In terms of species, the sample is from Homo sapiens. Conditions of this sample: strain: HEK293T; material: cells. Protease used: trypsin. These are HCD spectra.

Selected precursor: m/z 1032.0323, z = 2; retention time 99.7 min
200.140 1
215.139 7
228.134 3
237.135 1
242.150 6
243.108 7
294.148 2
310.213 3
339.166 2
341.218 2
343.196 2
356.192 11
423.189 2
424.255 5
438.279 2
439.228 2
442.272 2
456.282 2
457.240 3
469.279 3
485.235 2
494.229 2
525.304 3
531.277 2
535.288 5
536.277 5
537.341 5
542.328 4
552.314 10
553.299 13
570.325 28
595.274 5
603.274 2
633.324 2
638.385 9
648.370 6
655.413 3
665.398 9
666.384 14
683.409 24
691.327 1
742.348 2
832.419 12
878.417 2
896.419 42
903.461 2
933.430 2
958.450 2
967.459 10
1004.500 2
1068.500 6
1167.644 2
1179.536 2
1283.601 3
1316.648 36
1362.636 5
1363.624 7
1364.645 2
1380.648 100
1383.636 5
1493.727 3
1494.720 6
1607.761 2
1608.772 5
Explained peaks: 294.148 -> y2; 423.189 -> y3; 494.229 -> y4; 595.274 -> y5; 742.348 -> y6; 896.419 -> y8; 967.459 -> y9; 1068.500 -> y10; 1283.601 -> y12; 1380.648 -> y13; 1493.727 -> y14; 1607.761 -> y15; 215.139 -> b2; 456.282 -> b4; 570.325 -> b5; 683.409 -> b6; 1167.644 -> b11; 531.277 -> y5-CH4SO; 832.419 -> y8-CH4SO; 878.417 -> y8-H2O; 903.461 -> y9-CH4SO; 1004.500 -> y10-CH4SO; 1179.536 -> y11-NH3; 1316.648 -> y13-CH4SO; 1362.636 -> y13-H2O; 1363.624 -> y13-NH3; 310.213 -> b3-H2O; 438.279 -> b4-H2O; 552.314 -> b5-H2O; 553.299 -> b5-NH3; 665.398 -> b6-H2O; 666.384 -> b6-NH3; 542.328 -> a5; 655.413 -> a6; 200.140 -> NI-CO internal; 228.134 -> NI internal; 242.150 -> LQ internal; 243.108 -> QN internal; 343.196 -> TLQ internal; 356.192 -> LQN internal; 457.240 -> TLQN internal; 469.279 -> LQNI internal; 485.235 -> PSQTA internal; 603.274 -> PGFTAE internal
Potential peptides:
1) ITLQNIPSQTAPGFTAEM(+15.99)K (confidence 0.99)
Precursor mass error: +4.6 ppm | Protein match: Cytosolic carboxypeptidase 1 (AGTPBP1, Q9UPW5) | Residues the ladder does not order: I1-T2, L3-Q4, S8-Q9, P12-G13, M18-K19